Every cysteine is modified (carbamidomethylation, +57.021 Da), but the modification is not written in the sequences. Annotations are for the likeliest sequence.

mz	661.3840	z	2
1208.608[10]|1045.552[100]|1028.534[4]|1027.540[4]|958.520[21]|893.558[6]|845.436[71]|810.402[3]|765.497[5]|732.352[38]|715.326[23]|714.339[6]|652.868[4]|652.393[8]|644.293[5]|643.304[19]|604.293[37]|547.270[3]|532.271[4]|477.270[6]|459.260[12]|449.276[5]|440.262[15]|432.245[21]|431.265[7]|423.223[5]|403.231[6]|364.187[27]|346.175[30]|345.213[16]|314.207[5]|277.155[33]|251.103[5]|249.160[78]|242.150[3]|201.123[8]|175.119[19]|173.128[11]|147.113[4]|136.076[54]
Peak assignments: 175.119 (y1), 440.262 (y4), 652.868 (prec-NH3++), 765.497 (y7), 893.558 (y8)
Putative peptide: QSNVQILVPPAR
Probability: 90%
Theoretical neutral mass: 1320.7514 Da; Error: +1.6 ppm; Share of listed intensity explained: 7%; Bonds covered: 4 of 11; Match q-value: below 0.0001; Protein match: POZ-, AT hook-, and zinc finger-containing protein 1 (PATZ1, Q9HBE1); Protein positions: 158-169; Precursor neutral mass: 1320.753 Da

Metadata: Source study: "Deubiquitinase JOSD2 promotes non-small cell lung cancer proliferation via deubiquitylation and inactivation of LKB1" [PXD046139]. The sample was prepared from Homo sapiens. Protein digestion was performed with trypsin. Fragmentation by HCD; spectra measured on Q Exactive Plus.